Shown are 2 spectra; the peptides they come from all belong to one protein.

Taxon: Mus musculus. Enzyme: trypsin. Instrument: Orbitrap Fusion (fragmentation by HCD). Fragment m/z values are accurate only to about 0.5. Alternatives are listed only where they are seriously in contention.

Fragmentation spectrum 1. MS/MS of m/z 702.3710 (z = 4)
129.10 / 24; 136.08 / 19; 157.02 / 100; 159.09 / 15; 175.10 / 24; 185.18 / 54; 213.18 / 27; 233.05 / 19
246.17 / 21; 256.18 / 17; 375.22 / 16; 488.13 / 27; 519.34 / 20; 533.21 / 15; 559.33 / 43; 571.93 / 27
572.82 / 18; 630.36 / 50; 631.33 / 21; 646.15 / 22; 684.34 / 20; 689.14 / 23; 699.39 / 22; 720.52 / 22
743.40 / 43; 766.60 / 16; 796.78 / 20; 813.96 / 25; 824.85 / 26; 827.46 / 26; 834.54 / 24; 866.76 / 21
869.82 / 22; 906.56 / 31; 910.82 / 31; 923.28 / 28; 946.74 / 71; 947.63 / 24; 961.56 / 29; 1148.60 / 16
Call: LDFHAQDTHLILKETETALAALEAR (prob. 99%)
What each peak is: 157.02 -> y1-H2O | 946.74 -> b16^2 | 630.36 -> y6 | 559.33 -> y5 | 743.40 -> y7 | 488.13 -> y4 | 827.46 -> b7 | 175.10 -> y1 | 699.39 -> y19^3 | 246.17 -> y2 | 631.33 -> y6 isotope | 684.34 -> a6 | 375.22 -> y3 | 533.21 -> b9^2

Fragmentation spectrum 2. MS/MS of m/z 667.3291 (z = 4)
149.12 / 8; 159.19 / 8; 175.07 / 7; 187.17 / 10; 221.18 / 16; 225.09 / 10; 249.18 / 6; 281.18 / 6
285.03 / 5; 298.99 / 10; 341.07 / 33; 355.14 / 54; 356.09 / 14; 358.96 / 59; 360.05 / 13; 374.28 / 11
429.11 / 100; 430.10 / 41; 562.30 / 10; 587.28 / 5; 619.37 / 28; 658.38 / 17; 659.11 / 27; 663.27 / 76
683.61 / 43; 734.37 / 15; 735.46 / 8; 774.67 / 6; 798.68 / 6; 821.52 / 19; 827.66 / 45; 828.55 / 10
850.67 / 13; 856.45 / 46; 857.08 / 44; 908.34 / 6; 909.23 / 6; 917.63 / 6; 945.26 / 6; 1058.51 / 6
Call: VSSATFRPVIRGDKDESSDGGMAQR (prob. 99%)
What each peak is: 663.27 -> p-H2O^4 | 856.45 -> y24^3 | 827.66 -> y23^3 | 683.61 -> b19^3 | 619.37 -> y6 | 821.52 -> y8 | 734.37 -> y7 | 374.28 -> y3 | 187.17 -> b2 | 562.30 -> y5 | 159.19 -> a2 | 735.46 -> y7 isotope | 175.07 -> y1 | 1058.51 -> b10 | 917.63 -> a9 | 908.34 -> y9 | 798.68 -> y22^3 | 587.28 -> b16^3

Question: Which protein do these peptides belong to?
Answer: Centrosomal protein of 170 kDa protein B (Cep170b, Q80U49).